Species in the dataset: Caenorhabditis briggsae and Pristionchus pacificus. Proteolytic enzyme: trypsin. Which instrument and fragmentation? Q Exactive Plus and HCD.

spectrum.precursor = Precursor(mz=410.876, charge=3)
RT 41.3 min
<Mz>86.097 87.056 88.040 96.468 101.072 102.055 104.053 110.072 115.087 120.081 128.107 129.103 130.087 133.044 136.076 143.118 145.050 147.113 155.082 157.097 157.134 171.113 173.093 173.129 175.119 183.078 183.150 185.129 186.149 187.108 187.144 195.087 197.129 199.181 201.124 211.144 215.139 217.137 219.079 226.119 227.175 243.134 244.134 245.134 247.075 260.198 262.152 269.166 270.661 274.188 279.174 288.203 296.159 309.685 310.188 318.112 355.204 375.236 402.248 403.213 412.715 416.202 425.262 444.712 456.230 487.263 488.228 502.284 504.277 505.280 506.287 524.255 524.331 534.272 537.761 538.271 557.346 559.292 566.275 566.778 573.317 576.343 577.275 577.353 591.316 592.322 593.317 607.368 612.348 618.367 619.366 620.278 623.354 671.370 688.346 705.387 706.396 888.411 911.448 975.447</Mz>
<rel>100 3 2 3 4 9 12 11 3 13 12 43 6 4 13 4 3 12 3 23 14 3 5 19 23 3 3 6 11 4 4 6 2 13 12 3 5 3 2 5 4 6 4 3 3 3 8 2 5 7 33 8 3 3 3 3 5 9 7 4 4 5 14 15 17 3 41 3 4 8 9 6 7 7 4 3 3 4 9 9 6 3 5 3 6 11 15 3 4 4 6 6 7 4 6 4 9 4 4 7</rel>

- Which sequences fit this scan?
  VGVSGC(+57.02)M(+15.99)VHIR
Match confidence: firm, 99%

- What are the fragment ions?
  86.097,Imm-L/I
104.053,Imm-M
110.072,Imm-H
129.103,a(2)
133.044,Imm-C(cam)
157.097,b(2)
175.119,y(1)
288.203,y(2)
412.715,y(7)-CH4SO++
416.202,y(6)++
425.262,y(3)
444.712,y(7)++
456.230,y(8)-CH4SO++
488.228,y(8)++
524.331,y(4)
534.272,y(10)-CH4SO++
537.761,y(9)++
566.275,y(10)++
566.778,y(10)++ iso1
607.368,y(5)-CH4SO
671.370,y(5)
888.411,y(7)
911.448,y(8)-CH4SO
975.447,y(8)

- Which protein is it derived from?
  PAT complex subunit CCDC47 (WBGene00092147, A0A454XMQ8, Pristionchus pacificus), residues 200 to 210.

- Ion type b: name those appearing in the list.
  b2.